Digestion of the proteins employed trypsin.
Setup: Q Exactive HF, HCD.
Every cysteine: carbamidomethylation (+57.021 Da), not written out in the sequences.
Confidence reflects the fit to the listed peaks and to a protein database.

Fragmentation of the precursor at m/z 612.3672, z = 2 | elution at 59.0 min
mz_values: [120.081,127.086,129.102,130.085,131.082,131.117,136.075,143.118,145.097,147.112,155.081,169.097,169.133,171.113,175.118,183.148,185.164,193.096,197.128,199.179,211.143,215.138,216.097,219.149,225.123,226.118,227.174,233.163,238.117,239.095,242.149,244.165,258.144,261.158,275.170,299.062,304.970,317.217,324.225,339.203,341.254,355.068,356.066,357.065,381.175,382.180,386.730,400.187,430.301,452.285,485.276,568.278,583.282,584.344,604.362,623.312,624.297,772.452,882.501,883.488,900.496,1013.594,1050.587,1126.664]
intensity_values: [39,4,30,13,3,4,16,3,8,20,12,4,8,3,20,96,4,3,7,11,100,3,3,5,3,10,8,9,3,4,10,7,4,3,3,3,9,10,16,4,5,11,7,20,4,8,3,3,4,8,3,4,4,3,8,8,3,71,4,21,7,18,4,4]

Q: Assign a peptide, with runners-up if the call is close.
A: PLIQPASSLGLK, probability 99%

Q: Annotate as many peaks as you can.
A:
y1 147.11
y3 317.22
y4 430.30
y6 604.36
y8 772.45
y8(2+) 386.73
y10 1013.59
b2 211.14
b3 324.23
b4 452.29
y1-18 129.10
y1-17 130.09
y9-18 882.50
y9-17 883.49
a2 183.15
int(LG-28) 143.12
int(PA) 169.10
int(LG) 171.11
int(LI-28) 199.18
int(QP) 226.12
int(LI) 227.17
int(IQ) 242.15
int(SLG) 258.14
int(IQP) 339.20

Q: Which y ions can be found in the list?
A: y1, y3, y4, y6, y8 and y10.